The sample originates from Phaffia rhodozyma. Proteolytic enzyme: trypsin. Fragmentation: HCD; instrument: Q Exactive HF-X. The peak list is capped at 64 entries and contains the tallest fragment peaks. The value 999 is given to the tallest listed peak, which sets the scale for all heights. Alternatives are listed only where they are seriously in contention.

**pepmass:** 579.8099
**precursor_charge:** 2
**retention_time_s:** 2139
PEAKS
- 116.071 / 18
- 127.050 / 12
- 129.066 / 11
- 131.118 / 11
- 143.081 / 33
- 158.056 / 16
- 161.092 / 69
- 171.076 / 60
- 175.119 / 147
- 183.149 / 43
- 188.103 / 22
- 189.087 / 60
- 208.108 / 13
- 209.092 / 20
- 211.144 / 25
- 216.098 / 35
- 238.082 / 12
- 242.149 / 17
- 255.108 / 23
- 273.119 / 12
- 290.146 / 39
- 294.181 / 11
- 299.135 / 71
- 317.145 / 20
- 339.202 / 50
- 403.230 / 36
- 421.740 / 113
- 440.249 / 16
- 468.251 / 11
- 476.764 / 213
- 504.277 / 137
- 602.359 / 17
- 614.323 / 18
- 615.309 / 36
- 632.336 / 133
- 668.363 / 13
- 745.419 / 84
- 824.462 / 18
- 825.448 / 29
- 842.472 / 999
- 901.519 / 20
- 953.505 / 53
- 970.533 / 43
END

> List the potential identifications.
TSQPLQTIDR [0.99]

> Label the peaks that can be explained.
161.092 = a2; 171.076 = b2-18; 175.119 = y1; 183.149 = int(PL-28); 188.103 = int(SQ-28); 189.087 = b2; 211.144 = int(PL); 216.098 = int(SQ); 242.149 = int(LQ); 273.119 = y2-17; 290.146 = y2; 299.135 = b3-18; 317.145 = b3; 339.202 = int(QPL); 403.230 = y3; 421.740 = y7^2; 440.249 = int(PLQT); 476.764 = y8-18^2; 504.277 = y4; 614.323 = y5-18; 615.309 = y5-17; 632.336 = y5; 668.363 = int(PLQTID); 745.419 = y6; 824.462 = y7-18; 825.448 = y7-17; 842.472 = y7; 953.505 = y8-17; 970.533 = y8

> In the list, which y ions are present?
y1, y2, y3, y4, y5, y6, y7 and y8.

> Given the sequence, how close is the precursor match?
The calculated m/z comes out at 579.8093, for an error of +1.0 ppm.